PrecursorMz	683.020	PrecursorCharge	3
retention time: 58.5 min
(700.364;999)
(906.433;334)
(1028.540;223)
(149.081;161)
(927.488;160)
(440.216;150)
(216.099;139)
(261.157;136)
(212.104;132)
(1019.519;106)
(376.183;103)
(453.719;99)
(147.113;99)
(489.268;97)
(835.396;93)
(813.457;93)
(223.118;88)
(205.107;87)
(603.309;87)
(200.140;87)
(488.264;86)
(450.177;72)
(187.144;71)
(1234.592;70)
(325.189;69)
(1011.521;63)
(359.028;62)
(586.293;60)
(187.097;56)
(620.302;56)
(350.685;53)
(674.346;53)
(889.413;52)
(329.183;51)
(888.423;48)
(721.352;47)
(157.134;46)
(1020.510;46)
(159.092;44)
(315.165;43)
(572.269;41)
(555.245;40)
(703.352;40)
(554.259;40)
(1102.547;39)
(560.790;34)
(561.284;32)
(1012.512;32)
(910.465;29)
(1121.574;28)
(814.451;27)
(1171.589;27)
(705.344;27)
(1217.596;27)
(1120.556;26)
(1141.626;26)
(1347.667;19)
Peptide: KDFTQTNALTNLPNLDNK (99%)
PTMs: none
Elemental formula: C88H143N25O31
Share of listed intensity explained: 77%
Species: Plasmodium falciparum
Observed mass: 2046.038 Da
Residues the ladder does not order: K1-Q5
Ions assigned: 147.113 -> y1, 261.157 -> y2, 376.183 -> y3, 489.268 -> y4, 603.309 -> y5, 700.364 -> y6, 350.685 -> y6(2+), 813.457 -> y7, 927.488 -> y8, 1028.540 -> y9, 1141.626 -> y10, 620.302 -> b5, 721.352 -> b6, 835.396 -> b7, 906.433 -> b8, 453.719 -> b8(2+), 1019.519 -> b9, 1120.556 -> b10, 560.790 -> b10(2+), 1234.592 -> b11, 674.346 -> b12(2+), 586.293 -> y5-NH3, 910.465 -> y8-NH3, 1011.521 -> y9-NH3, 187.097 -> b3-H2O(2+), 703.352 -> b6-H2O, 888.423 -> b8-H2O, 889.413 -> b8-NH3, 1102.547 -> b10-H2O, 1217.596 -> b11-NH3, 212.104 -> int. PN, 216.099 -> int. TN, 325.189 -> int. NLP, 329.183 -> int. LTN, 440.216 -> int. PNLD, 554.259 -> int. PNLDN

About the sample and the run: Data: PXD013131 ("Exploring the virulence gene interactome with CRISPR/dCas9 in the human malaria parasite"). The sample material stems from Plasmodium falciparum 3D7. The sample: strain: 3D7. Enzyme: trypsin. The fragmentation method was HCD, and the measurements were made on Q Exactive HF-X.